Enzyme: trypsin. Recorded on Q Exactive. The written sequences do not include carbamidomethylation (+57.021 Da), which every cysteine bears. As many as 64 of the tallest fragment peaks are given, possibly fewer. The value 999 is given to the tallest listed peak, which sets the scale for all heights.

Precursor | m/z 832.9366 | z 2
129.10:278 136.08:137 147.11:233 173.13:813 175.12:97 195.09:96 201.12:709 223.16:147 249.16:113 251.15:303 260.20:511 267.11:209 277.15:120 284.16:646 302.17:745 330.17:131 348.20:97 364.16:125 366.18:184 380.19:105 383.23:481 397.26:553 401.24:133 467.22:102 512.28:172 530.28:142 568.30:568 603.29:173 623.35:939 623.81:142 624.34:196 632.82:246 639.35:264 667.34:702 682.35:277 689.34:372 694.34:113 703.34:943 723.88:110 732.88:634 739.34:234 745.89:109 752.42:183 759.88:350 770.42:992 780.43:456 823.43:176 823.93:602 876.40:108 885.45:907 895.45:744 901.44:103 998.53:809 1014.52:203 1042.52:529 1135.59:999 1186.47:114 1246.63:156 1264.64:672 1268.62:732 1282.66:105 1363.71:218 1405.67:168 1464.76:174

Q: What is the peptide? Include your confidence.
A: SLTVEHIDFPEHLK
Match probability: 99%
Not ruled out: none found

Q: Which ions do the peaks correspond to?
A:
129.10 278 y(1)-H2O
136.08 137 unknown
147.11 233 y(1)
173.13 813 a(2)
175.12 97 unknown
195.09 96 unknown
201.12 709 b(2)
223.16 147 HI-CO internal
249.16 113 unknown
251.15 303 HI internal
260.20 511 y(2)
267.11 209 EH internal
277.15 120 unknown
284.16 646 b(3)-H2O
302.17 745 b(3)
330.17 131 TVE internal
348.20 97 unknown
364.16 125 PEH internal
366.18 184 VEH internal
380.19 105 EHI internal
383.23 481 b(4)-H2O
397.26 553 y(3)
401.24 133 b(4)
467.22 102 TVEH internal
512.28 172 b(5)-H2O
530.28 142 b(5)
568.30 568 y(9)²⁺
603.29 173 unknown
623.35 939 y(5)
623.81 142 y(10)-H2O²⁺
624.34 196 unknown
632.82 246 y(10)²⁺
639.35 264 a(6)
667.34 702 b(6)
682.35 277 y(11)²⁺
689.34 372 unknown
694.34 113 b(12)-H2O²⁺
703.34 943 b(12)²⁺
723.88 110 y(12)-H2O²⁺
732.88 634 y(12)²⁺
739.34 234 unknown
745.89 109 unknown
752.42 183 a(7)
759.88 350 b(13)²⁺
770.42 992 y(6)
780.43 456 b(7)
823.43 176 unknown
823.93 602 precursor-H2O²⁺
876.40 108 unknown
885.45 907 y(7)
895.45 744 b(8)
901.44 103 unknown
998.53 809 y(8)
1014.52 203 a(9)
1042.52 529 b(9)
1135.59 999 y(9)
1186.47 114 unknown
1246.63 156 y(10)-H2O
1264.64 672 y(10)
1268.62 732 b(11)
1282.66 105 unknown
1363.71 218 y(11)
1405.67 168 b(12)
1464.76 174 y(12)

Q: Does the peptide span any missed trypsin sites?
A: Missed sites: 0.

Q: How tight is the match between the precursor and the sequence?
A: The theoretical m/z is 832.9358, which gives an error of +1.0 ppm.

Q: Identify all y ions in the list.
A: y1, y2, y3, y5, y6, y7, y8, y9, y10, y11 and y12.